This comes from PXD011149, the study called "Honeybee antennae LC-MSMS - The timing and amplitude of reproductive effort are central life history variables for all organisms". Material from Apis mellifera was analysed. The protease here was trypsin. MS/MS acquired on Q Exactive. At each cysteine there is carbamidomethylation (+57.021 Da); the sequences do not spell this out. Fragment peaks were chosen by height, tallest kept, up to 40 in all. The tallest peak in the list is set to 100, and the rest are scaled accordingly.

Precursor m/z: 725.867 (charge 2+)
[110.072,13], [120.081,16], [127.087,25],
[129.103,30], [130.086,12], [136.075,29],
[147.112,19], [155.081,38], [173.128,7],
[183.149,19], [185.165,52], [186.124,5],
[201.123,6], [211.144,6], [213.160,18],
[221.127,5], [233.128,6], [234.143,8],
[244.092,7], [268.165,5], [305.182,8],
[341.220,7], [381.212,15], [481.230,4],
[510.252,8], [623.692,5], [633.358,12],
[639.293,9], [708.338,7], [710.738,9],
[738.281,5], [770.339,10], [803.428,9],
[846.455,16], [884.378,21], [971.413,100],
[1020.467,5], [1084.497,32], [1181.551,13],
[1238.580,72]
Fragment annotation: {"120.081": "Imm-F", "127.087": "int GP-CO", "129.103": "y_1-H2O+", "130.086": "y_1-NH3+", "147.112": "y_1+", "155.081": "int GP", "173.128": "int LS-CO", "183.149": "int PL-CO", "185.165": "a_2+", "201.123": "int LS", "211.144": "int PL", "213.160": "b_2+", "234.143": "y_2+", "268.165": "int LGP", "381.212": "y_3+", "510.252": "y_4+", "639.293": "y_5+", "770.339": "y_6+", "884.378": "y_7+", "971.413": "y_8+", "1084.497": "y_9+", "1181.551": "y_10+", "1238.580": "y_11+"}
Candidate sequences:
1. VLGPLSNMEEFSK (prob. 99%)
Mods: none
Chemical formula: C64H103N15O21S
Calculated monoisotopic mass: 1449.7174 Da
Matched intensity: 78%
Bond coverage: 11 of 12
Source protein: Neprilysin-2 isoform X1 (410380, A0A7M7R4N2)
Stretches of unproven order: V1-L2